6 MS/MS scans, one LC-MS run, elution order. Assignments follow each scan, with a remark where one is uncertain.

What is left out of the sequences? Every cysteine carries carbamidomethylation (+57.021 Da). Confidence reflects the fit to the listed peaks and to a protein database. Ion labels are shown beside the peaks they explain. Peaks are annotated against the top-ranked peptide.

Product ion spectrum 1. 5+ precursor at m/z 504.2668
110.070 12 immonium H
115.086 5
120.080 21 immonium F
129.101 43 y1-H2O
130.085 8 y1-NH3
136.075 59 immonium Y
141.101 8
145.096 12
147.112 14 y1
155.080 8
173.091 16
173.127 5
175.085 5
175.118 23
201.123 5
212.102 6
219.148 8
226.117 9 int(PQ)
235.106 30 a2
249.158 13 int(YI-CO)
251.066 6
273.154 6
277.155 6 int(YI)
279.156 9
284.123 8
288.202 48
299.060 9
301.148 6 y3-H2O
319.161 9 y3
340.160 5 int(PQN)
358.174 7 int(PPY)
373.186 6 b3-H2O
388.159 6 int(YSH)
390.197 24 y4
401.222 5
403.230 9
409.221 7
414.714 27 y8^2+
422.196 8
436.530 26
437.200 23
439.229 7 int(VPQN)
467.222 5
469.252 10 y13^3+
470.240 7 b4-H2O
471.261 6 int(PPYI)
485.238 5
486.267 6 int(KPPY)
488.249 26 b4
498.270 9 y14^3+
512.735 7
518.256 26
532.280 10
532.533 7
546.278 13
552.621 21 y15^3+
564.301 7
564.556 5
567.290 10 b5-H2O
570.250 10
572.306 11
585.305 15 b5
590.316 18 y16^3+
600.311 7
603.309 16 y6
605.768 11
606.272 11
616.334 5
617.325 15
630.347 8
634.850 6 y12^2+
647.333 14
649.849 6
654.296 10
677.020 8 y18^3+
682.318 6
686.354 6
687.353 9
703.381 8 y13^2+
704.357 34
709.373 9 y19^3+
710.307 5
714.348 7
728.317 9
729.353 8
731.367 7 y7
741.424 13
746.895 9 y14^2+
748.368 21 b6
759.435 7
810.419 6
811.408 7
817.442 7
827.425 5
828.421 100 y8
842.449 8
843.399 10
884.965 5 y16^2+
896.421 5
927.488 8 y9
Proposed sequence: DFKPPYIYSHVNKVPQNVAGDK selected as M+1, probability 0.99
Calculated monoisotopic mass: 2515.2860 Da
Neutral mass: 2516.298 Da (M+1 peak)

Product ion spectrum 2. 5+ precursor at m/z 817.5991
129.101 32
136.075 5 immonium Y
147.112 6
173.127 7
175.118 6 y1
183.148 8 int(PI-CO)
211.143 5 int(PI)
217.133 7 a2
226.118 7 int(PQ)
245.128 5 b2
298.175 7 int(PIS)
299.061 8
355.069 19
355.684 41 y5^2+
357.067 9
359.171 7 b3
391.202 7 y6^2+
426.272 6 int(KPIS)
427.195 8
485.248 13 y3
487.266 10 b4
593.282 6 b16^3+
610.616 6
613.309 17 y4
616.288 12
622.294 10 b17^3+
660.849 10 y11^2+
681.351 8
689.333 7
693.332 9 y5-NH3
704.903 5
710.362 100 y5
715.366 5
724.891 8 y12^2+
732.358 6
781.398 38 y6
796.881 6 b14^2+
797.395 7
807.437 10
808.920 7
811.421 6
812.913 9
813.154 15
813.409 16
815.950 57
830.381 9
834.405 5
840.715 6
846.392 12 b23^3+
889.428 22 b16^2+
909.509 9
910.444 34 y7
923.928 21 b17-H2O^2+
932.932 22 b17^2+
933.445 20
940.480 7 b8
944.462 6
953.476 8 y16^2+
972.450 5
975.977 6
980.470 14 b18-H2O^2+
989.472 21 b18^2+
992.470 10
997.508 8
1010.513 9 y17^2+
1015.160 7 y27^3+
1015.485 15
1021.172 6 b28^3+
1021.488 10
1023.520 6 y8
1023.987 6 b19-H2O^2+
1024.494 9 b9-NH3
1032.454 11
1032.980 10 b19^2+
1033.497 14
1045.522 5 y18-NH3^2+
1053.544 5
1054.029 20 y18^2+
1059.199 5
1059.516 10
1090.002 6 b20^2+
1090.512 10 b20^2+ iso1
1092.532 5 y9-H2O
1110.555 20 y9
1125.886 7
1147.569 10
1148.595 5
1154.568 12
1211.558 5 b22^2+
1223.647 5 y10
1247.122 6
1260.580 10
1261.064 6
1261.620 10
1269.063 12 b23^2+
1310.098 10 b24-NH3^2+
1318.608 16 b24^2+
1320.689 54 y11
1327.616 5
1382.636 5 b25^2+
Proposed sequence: PFNKPNIETGENHNGQSISNENDVKPISIEAPQFYR, probability 0.99
Calculated monoisotopic mass: 4082.9722 Da
Neutral mass: 4082.959 Da

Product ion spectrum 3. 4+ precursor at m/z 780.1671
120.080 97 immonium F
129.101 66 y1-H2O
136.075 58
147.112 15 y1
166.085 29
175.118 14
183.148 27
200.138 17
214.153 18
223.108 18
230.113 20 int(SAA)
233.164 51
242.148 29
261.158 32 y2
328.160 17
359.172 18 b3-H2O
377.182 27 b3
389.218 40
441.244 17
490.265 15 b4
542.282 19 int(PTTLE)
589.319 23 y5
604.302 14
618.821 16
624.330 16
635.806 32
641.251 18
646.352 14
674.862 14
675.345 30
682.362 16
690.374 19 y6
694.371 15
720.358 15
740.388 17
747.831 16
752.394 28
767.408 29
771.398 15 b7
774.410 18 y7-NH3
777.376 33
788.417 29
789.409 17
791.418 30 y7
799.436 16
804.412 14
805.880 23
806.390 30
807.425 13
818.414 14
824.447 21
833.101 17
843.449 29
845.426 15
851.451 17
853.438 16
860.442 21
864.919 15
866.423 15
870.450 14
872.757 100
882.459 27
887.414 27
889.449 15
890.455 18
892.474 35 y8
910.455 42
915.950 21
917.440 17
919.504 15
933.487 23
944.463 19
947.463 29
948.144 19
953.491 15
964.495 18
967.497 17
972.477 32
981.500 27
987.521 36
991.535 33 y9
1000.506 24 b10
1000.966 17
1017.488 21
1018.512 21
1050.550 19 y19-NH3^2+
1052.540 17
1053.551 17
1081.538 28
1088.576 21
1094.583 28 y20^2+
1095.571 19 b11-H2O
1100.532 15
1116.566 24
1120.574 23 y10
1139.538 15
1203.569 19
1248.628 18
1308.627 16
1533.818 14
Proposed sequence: FTQIPPSSAALQTQ(deam)IPTTLEVTTTTLNNK selected as M+1, probability 0.30; alternatively FTQIPPSSAALQTQIPTTLEVTTTTLNNK selected as M+2, probability 0.30; alternatively FTQIPPSSAALQ(deam)TQIPTTLEVTTTTLNNK selected as M+1, probability 0.25
Neutral mass: 3116.639 Da (M+1 peak)

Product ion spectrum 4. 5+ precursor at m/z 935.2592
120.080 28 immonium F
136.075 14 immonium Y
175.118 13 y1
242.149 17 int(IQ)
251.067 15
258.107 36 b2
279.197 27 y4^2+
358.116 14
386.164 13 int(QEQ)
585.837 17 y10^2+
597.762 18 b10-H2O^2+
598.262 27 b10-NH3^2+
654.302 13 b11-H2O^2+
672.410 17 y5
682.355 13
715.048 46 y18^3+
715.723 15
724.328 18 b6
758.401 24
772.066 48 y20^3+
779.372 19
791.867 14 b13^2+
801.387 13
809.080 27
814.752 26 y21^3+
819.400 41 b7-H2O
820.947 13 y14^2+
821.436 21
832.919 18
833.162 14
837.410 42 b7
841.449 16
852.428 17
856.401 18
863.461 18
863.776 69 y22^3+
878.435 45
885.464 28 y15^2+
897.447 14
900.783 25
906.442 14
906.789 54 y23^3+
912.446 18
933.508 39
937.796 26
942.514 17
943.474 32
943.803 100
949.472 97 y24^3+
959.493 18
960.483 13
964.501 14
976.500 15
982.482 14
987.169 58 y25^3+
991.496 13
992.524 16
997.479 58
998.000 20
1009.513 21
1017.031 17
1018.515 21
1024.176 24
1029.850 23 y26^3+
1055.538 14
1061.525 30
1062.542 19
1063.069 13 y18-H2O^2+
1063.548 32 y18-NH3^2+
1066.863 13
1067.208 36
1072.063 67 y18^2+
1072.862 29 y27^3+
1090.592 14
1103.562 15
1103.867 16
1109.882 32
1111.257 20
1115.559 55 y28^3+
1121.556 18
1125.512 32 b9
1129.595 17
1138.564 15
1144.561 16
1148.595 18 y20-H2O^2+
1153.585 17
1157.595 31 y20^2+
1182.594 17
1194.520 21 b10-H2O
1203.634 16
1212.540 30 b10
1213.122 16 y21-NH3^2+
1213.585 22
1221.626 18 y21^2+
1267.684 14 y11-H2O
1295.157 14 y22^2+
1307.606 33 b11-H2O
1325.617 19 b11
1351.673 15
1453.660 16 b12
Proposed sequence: EQHIDTICQSIQEQIQEFQGNPYIELNQDRLGGDDLRIR selected as M+3, probability 0.65; alternatively EQHIDTICQSIQEQIQ(deam)EFQGNPYIELNQDRLGGDDLRIR selected as M+2, probability 0.15; alternatively EQHIDTICQSIQEQ(deam)IQEFQGNPYIELNQDRLGGDDLRIR selected as M+2, probability 0.15
Neutral mass: 4671.260 Da (M+3 peak)

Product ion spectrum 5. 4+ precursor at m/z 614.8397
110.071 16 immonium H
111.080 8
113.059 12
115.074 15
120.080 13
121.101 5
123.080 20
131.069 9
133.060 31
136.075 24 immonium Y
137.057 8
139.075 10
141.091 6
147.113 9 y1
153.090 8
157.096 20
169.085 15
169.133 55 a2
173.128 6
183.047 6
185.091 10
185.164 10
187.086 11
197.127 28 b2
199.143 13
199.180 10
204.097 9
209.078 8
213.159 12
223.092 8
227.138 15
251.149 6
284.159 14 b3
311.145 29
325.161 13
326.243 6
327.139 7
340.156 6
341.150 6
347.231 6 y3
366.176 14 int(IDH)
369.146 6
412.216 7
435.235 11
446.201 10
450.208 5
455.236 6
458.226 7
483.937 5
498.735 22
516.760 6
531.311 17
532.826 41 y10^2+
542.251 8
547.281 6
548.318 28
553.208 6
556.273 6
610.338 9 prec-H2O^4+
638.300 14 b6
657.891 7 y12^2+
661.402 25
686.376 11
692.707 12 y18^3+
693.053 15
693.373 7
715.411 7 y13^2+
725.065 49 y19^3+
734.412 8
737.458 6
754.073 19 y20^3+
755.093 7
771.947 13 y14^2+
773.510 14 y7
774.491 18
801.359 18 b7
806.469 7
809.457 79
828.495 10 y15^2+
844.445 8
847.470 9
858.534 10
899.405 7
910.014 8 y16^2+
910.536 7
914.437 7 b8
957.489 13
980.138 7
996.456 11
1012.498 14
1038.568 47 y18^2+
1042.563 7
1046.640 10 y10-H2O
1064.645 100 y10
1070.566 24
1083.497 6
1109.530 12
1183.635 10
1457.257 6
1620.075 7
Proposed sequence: PVSPPCYIIDHIPGHSLLLSIK, probability 0.99
Calculated monoisotopic mass: 2455.3297 Da
Neutral mass: 2455.330 Da

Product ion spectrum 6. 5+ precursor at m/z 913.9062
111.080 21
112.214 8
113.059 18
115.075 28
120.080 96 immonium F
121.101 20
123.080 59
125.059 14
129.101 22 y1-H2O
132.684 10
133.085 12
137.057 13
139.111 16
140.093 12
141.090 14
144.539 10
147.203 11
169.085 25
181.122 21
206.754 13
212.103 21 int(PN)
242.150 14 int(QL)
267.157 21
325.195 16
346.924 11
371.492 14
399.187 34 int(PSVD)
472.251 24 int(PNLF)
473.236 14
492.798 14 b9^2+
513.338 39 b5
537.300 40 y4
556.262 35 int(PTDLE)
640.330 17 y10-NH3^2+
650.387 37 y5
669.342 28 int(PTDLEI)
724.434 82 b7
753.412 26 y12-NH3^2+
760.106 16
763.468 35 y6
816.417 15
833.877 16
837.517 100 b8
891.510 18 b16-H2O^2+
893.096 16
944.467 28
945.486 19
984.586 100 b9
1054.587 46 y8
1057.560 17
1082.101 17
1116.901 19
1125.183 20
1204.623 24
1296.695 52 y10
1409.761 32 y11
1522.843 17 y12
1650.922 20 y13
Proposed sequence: KIASIPNLFPTDLEIFQLFTNPSVDIQIINQYQLLYNLK selected as M+1, probability 0.80; alternatively KIASIPNLFPTDLEIFQLFTN(deam)PSVDIQIINQYQLLYNLK, probability 0.05; alternatively other, probability 0.15
Neutral mass: 4564.495 Da (M+1 peak)

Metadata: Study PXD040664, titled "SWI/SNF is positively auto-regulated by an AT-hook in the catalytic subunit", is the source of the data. Species of origin: Saccharomyces cerevisiae. The study examines how the AT-hook in the catalytic subunit Snf2 regulates yeast SWI/SNF chromatin remodeling activity. Here, purified yeast SWI/SNF bound to nucleosomes was chemically crosslinked and analysed by crosslinking mass spectrometry to map contacts of the AT-hook with the SnAC and ATPase domains and with histones. Experimental condition: material: purified SWI/SNF complex bound to nucleosomes; treatment: BS3 crosslinking; dose: 115 uM BS3; time: 2 h crosslinking. Cleaved with trypsin. Spectra were recorded on LTQ Orbitrap Elite using HCD fragmentation.